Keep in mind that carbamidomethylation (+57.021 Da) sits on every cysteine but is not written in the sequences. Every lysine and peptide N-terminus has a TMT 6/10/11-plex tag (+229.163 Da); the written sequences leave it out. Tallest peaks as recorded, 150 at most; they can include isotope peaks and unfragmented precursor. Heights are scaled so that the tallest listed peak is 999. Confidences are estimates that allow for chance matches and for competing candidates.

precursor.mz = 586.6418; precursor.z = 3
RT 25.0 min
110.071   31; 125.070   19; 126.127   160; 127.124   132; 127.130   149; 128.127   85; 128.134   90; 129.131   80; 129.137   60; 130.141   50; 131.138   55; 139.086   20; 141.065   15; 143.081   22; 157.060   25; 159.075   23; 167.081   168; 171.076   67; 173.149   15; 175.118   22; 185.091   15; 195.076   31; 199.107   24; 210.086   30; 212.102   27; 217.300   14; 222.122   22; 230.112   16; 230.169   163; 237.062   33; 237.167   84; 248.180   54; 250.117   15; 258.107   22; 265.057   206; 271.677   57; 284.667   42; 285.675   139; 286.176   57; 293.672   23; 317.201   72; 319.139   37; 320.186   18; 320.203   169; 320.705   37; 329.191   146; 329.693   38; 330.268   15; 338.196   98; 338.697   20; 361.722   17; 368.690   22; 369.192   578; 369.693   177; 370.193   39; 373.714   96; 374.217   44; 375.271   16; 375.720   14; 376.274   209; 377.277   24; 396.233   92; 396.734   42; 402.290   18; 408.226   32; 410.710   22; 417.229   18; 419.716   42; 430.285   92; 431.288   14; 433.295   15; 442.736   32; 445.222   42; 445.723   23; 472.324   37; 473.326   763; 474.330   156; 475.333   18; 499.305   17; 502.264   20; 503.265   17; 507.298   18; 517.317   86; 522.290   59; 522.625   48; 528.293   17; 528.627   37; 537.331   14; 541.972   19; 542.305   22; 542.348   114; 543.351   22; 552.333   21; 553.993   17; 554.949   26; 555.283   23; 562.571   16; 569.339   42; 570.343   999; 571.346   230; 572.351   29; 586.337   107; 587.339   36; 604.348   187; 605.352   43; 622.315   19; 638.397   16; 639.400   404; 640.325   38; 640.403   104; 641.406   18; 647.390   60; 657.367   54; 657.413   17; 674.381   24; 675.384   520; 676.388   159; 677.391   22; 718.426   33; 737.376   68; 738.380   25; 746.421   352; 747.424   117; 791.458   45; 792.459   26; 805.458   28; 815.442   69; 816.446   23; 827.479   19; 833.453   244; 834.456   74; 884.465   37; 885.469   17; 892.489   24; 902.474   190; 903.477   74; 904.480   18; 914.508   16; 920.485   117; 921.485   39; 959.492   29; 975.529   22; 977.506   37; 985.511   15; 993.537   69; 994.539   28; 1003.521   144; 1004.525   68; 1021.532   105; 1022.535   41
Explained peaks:
m/z 473.326: y2
m/z 369.192: y4²⁺
m/z 675.384: b5
m/z 639.400: y4-H3PO4
m/z 746.421: b6
m/z 833.453: b7
m/z 376.274: y1
m/z 265.057: int. PS(ph)
m/z 902.474: b8-H2O
m/z 604.348: b4
m/z 369.693: y4²⁺ 13C
m/z 320.203: y4-H3PO4²⁺
m/z 230.169: intact tag
m/z 126.127: reporter ion
m/z 676.388: b5 13C
m/z 474.330: y2 13C
m/z 127.130: reporter ion
m/z 1003.521: b9-H2O
m/z 127.124: reporter ion
m/z 920.485: b8
m/z 747.424: b6 13C
m/z 542.348: y3-H3PO4
m/z 1021.532: b9
m/z 640.403: y4-H3PO4 13C
m/z 430.285: b2
m/z 128.134: reporter ion
m/z 517.317: b3
m/z 128.127: reporter ion
m/z 237.167: y2²⁺
m/z 129.131: reporter ion
m/z 903.477: b8-H2O 13C
m/z 834.456: b7 13C
m/z 317.201: b1
m/z 993.537: a9
m/z 815.442: b7-H2O
m/z 737.376: y4
m/z 1004.525: b9-H2O 13C
m/z 647.390: a5
m/z 129.137: reporter ion
m/z 271.677: y3-H3PO4²⁺
m/z 131.138: reporter ion
m/z 130.141: reporter ion
m/z 605.352: b4 13C
m/z 419.716: y5²⁺
m/z 1022.535: b9 13C
m/z 921.485: b8 13C
m/z 370.193: y4²⁺ 13C2
m/z 640.325: y3
m/z 320.705: y4-H3PO4²⁺ 13C
m/z 237.062: int. PS(ph)-CO
m/z 718.426: a6
m/z 994.539: a9 13C
m/z 805.458: a7
m/z 212.102: int. SAA-H2O
m/z 738.380: y4 13C
m/z 892.489: a8
m/z 199.107: int. TP
m/z 377.277: y1 13C
m/z 816.446: b7-H2O 13C
m/z 159.075: int. SA
m/z 543.351: y3-H3PO4 13C
m/z 677.391: b5 13C2
m/z 410.710: y5-H2O²⁺
m/z 143.081: int. AA
m/z 622.315: y3-H2O
m/z 827.479: y6-H3PO4
m/z 904.480: b8-H2O 13C2
m/z 402.290: a2
m/z 641.406: y4-H3PO4 13C2
m/z 475.333: y2 13C2
m/z 499.305: b3-H2O
m/z 230.112: int. SAA
m/z 914.508: y7-H3PO4
m/z 141.065: int. SA-H2O
m/z 431.288: b2 13C
Plausible peptides:
1) SISSAASSTPS(ph)PK	very high
Modifications: phosphorylation on S11
Chemical formula: C66[13C]8H127N16[15N]2O28P
Precursor mass error: +1.2 ppm
Cleavages seen: 12 of 12
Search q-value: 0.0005

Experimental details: Source organism: Danio rerio. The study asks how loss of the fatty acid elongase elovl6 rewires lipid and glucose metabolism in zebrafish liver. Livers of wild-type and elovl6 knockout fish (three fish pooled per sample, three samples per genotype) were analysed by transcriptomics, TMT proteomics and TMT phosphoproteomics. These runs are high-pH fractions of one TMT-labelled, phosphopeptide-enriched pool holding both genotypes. Recorded for this sample: material: liver; extract: IMAC phosphopeptide enrichment; tmt mix: wild type and elovl6 knockout livers. The enzyme used for digestion was trypsin. Spectra from Q Exactive Plus, fragmentation method HCD.